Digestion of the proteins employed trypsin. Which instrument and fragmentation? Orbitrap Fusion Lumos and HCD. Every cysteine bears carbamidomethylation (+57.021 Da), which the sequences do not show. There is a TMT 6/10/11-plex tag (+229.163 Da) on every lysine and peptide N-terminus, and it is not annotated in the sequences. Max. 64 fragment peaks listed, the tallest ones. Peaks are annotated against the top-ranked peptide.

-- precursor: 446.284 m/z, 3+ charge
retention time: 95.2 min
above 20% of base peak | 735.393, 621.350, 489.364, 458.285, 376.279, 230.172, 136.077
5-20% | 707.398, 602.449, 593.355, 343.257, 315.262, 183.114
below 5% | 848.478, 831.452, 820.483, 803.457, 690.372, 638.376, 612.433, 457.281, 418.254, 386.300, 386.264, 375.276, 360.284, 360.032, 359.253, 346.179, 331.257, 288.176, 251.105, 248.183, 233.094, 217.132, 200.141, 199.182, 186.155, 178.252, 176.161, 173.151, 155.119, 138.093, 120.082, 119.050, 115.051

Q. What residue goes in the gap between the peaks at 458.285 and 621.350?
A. gap=163.065; residue=tyrosine (Y); residue mass=163.063

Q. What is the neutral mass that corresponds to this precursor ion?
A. Evaluating 3 × (m/z − 1.00728) gives 1335.830 Da.

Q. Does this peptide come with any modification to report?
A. Negative.

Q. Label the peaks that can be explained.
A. 458.29 is b2; 376.28 is y1; 489.36 is y2; 735.39 is b4; 621.35 is b3; 136.08 is immonium Y; 230.17 is whole tag; 707.40 is a4; 343.26 is b1; 593.36 is a3; 315.26 is a1; 602.45 is y3; 820.48 is a5; 848.48 is b5; 831.45 is b5-NH3; 359.25 is y1-NH3

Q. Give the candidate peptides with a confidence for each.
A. {"IDYNLLK": "99%"}

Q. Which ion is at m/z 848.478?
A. mz=848.478; ion=b5; description=the first 5 residues (IDYNL), charge 1+

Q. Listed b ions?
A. b1, b2, b3, b4 and b5.

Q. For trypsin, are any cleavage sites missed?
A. Missed cleavages: none.

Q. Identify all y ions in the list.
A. y1, y2 and y3.